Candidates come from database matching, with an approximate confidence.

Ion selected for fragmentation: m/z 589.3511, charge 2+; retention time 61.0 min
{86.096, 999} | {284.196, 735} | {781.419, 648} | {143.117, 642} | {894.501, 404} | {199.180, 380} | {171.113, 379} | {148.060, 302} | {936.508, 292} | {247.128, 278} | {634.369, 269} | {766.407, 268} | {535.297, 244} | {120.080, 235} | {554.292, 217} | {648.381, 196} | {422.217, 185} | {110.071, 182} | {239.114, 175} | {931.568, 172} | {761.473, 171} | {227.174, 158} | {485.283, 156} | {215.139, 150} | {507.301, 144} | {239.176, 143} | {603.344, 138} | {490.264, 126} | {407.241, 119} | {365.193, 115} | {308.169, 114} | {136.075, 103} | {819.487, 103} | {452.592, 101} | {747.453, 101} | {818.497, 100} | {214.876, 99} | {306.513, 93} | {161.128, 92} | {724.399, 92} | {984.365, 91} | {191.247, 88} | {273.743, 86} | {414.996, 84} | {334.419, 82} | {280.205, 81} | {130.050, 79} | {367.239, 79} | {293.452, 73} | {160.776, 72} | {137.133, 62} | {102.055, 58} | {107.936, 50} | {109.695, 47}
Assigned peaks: imm L/I = 86.096; imm E = 102.055; imm H = 110.071; y1-H2O = 130.050; a2 = 143.117; y1 = 148.060; b2 = 171.113; internal IL-CO = 199.180; internal IL = 227.174; y2 = 247.128; b3 = 284.196; internal AVH = 308.169; internal GAVH = 365.193; internal VHGI = 407.241; y5 = 554.292; y7 = 724.399; b8 = 761.473; y8 = 781.419; y9 = 894.501; b10 = 931.568
Peptide: GILLGAVHGIVE
Match confidence: 99%
Modifications: none | Error: +0.8 ppm | Share of listed intensity explained: 59% | Bond coverage: 8 of 11 | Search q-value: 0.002 | Taxon: Arabidopsis thaliana | Termini: one end was not made by the enzyme | Stretches of unproven order: G1-I2, A6-V7, G9-I10

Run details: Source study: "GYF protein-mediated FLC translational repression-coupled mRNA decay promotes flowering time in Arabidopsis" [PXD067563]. The analysed material came from Arabidopsis thaliana. The sample: material: seedlings; time: 1 week old; genotype: gyf-1 complemented with pGYF1-GYF1-GFP; treatment: GFP-Trap pull-down; extract: GFP-Trap immunoprecipitate, on-bead digest. Proteins were digested with trypsin. Instrument = Orbitrap Eclipse; fragmentation = HCD.